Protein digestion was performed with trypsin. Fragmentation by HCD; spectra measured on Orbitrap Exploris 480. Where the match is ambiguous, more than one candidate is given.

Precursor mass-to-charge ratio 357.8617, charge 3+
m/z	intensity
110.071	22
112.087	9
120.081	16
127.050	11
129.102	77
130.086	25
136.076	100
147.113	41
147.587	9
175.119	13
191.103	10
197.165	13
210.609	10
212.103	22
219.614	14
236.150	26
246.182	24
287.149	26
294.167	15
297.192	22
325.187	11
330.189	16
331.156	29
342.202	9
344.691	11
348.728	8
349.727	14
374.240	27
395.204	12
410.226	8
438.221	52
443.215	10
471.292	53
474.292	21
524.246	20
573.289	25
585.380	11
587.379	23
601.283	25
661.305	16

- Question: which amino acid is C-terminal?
  K, lysine.

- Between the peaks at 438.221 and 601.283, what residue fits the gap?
  Peak-to-peak difference 163.062; matches tyrosine (Y), residue mass 163.063.

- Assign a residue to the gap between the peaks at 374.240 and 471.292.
  For a gap of 97.052, the match is proline (P), with residue mass 97.053.

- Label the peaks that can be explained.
  110.071  Imm-H
112.087  Imm-R-NH3
129.102  y1-H2O
130.086  y1-NH3
136.076  Imm-Y
147.113  y1
147.587  b2 2+
191.103  b3 2+
210.609  b4-H2O 2+
212.103  int(PGG)
219.614  b4 2+
236.150  y5 2+
294.167  b2
325.187  int(PGGL)
374.240  y4
410.226  a4
438.221  b4
471.292  y5
573.289  a5
601.283  b5

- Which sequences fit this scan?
  #1 RHSGYPGGLK: 0.99

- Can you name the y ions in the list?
  y1, y4 and y5.

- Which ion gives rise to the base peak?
  At m/z 136.076: Imm-Y, corresponding to the immonium ion of tyrosine.

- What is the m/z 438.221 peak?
  Assignment for m/z 438.221: b4, i.e. the first 4 residues (RHSG), charge 1+.

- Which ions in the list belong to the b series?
  b2, b3, b4 and b5.